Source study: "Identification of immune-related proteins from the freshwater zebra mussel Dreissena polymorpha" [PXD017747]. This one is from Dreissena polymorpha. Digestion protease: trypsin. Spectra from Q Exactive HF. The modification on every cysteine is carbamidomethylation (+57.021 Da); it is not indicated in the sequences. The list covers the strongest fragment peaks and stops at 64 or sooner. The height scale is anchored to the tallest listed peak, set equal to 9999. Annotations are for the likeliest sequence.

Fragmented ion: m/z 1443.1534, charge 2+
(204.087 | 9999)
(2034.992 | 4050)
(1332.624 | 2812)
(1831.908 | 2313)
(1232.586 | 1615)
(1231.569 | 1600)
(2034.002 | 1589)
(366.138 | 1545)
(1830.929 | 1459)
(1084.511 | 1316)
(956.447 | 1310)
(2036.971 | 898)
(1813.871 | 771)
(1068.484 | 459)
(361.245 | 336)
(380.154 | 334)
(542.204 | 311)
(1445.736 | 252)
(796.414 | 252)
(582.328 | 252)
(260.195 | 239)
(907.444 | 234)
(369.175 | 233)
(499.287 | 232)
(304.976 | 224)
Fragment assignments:
260.195	y2 +LK
361.245	y3 +T
796.414	y7
956.447	y8 +C
1084.511	y9 +Q
1231.569	y10 +F
1332.624	y11 +T
1445.736	y12 +I
499.287	b5
369.175	b4-NH3
582.328	b6-H2O
1232.586	b11-H2O
204.087	HexNAc
366.138	HexHexNAc
1830.929	Y0
2034.002	Y1
Matches:
1. IGTNITFQCNTGYTLK carrying about 1054 Da of N-glycan of unsettled composition (90%)